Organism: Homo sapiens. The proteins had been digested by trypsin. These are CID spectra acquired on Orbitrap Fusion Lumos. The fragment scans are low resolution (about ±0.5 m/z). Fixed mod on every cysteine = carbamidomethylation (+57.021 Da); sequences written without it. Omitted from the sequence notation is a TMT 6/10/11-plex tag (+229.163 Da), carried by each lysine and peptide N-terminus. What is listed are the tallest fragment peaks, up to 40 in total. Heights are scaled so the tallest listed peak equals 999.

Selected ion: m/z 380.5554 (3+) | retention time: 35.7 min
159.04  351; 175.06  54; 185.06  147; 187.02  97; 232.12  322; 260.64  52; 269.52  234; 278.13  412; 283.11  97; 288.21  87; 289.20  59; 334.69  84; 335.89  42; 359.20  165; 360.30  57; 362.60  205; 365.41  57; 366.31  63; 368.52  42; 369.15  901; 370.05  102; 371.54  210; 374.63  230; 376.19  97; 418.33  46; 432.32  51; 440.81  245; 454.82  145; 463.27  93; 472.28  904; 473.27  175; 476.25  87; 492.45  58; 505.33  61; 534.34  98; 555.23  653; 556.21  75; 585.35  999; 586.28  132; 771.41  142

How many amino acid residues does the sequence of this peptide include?
7 residues.

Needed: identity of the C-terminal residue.
Arginine, i.e. R.

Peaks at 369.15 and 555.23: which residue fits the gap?
The match is tryptophan (W): gap 186.08, residue mass 186.08.

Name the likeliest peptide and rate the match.
EIIWHGR [99%]

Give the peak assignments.
| m/z | ion |
|---|---|
| 159.04 | immonium W |
| 175.06 | y1 |
| 185.06 | y3++ |
| 232.12 | y2 |
| 278.13 | y4++ |
| 334.69 | y5++ |
| 359.20 | b1 |
| 360.30 | b1 isotope |
| 369.15 | y3 |
| 370.05 | y3 isotope |
| 374.63 | precursor-H2O+++ |
| 454.82 | b5++ |
| 472.28 | b2 |
| 473.27 | b2 isotope |
| 555.23 | y4 |
| 556.21 | y4 isotope |
| 585.35 | b3 |
| 586.28 | b3 isotope |
| 771.41 | b4 |

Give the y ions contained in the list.
y1, y2, y3, y4 and y5.